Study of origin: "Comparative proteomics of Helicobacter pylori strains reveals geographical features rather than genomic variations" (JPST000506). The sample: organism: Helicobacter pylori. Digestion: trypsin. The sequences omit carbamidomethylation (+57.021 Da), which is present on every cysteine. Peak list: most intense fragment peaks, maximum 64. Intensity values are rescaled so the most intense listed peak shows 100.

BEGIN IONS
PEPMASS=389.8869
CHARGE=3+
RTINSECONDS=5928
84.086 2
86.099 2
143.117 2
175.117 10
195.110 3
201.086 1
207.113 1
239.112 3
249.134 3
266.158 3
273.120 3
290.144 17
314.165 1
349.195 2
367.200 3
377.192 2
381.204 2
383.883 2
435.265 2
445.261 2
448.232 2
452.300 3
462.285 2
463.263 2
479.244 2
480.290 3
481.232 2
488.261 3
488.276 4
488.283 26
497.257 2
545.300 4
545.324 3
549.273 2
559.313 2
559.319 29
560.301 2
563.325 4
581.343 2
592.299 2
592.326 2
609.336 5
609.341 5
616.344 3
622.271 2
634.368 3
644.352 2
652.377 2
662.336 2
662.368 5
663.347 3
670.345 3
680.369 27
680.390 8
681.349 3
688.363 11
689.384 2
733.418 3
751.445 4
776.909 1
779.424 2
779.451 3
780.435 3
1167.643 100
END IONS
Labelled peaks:
86.099: Imm-L/I
175.117: y1
195.110: y3^2+
201.086: internal EA
239.112: internal HT
249.134: b2-NH3
266.158: b2
273.120: y2-NH3
290.144: y2
349.195: b3-H2O
383.883: prec-H2O^3+
452.300: a4
462.285: b4-H2O
463.263: b4-NH3
480.290: b4
488.261: b9-H2O^2+
488.283: y4
559.319: y5
581.343: a5
592.299: b5-NH3
609.336: b5
652.377: a6
662.368: b6-H2O
663.347: b6-NH3
670.345: y6-H2O
680.369: b6
688.363: y6
751.445: a7
779.451: b7
1167.643: prec
Possible sequences:
* KHTIEAVVDR (99%)
Monoisotopic mass: 1166.6408 Da | Share of listed intensity explained: 77% | Cleavages seen: 7 of 9 | Protein: UvrABC system protein A (uvrA, P56474) | Location: 197-206 | Order not fixed by the main ion series: K1-H2, T3-I4